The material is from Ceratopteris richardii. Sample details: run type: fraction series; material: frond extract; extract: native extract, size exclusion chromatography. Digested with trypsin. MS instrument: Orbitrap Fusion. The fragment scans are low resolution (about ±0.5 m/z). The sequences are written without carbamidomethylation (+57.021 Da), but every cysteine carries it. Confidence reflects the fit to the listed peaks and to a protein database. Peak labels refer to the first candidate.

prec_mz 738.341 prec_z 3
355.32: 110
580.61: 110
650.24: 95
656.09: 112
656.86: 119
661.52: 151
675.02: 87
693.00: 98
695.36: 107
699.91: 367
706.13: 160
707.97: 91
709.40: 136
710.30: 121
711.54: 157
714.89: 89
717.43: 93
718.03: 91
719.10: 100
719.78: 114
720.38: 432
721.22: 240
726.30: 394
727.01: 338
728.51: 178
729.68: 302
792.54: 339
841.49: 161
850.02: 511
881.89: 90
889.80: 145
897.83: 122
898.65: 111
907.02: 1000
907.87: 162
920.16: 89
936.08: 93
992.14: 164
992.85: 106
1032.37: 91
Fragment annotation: {"699.91": "y13^2", "792.54": "y15^2 +NA", "850.02": "y16^2 +D", "907.02": "y17^2 +N", "992.14": "y19^2 +GL", "707.97": "b14-18^2", "726.30": "b7-18 or y14-18^2"}
Best candidate: ETGLNDNASTNADEADIHVAR
P(correct): 90%
Modifications: none | Chemical formula: C88H141N29O38 | Monoisotopic mass: 2211.9992 Da | Matched intensity: 38% | Cleavages seen: 5 of 20 | Protein: Uncharacterized protein (KP509_34G032800, A0A8T2QK43) | Location: 1041-1061 | Observed mass: 2212.001 Da